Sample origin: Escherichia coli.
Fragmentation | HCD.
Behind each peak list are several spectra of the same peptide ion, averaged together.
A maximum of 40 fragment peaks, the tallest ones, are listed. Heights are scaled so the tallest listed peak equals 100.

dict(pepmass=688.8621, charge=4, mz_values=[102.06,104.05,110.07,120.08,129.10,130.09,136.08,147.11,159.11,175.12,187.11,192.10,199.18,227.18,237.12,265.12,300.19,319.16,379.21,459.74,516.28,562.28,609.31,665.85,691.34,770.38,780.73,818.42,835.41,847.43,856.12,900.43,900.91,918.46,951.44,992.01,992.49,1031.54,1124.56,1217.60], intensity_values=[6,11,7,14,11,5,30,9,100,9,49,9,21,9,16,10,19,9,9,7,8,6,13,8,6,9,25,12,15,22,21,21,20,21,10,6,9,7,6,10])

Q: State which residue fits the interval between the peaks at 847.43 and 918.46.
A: Spacing 71.03 -> alanine (A), residue mass 71.04.

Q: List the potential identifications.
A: SVLITQQHWDTLIGELAGVTRN[Deamidated]GDK
Estimated probability: 99%
Alternative assignments: none found

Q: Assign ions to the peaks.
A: [(147.11, "y1"), (319.16, "y3"), (691.34, "y6"), (847.43, "y8"), (918.46, "y9"), (459.74, "y9++"), (1031.54, "y10"), (516.28, "y10++"), (1217.60, "y12"), (609.31, "y12++"), (665.85, "y13++"), (992.01, "y18++"), (780.73, "y21+++"), (818.42, "y22+++"), (856.12, "y23+++"), (187.11, "b2"), (300.19, "b3"), (129.10, "y1-H2O"), (130.09, "y1-NH3"), (159.11, "a2"), (199.18, "internal-LI-CO"), (227.18, "internal-LI"), (102.06, "imm. E"), (110.07, "imm. H"), (992.49, "y18++ 13C")]

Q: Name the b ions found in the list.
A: b2 and b3.

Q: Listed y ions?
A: y1, y3, y6, y8, y9, y10, y12, y13, y18, y21, y22 and y23.

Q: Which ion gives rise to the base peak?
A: Ion: a2. m/z: 159.11. Corresponds to the first 2 residues (SV), charge 1+, minus CO.

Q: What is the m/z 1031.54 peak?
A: Ion y10 is the peak at m/z 1031.54: the last 10 residues (LAGVTRNGDK), charge 1+.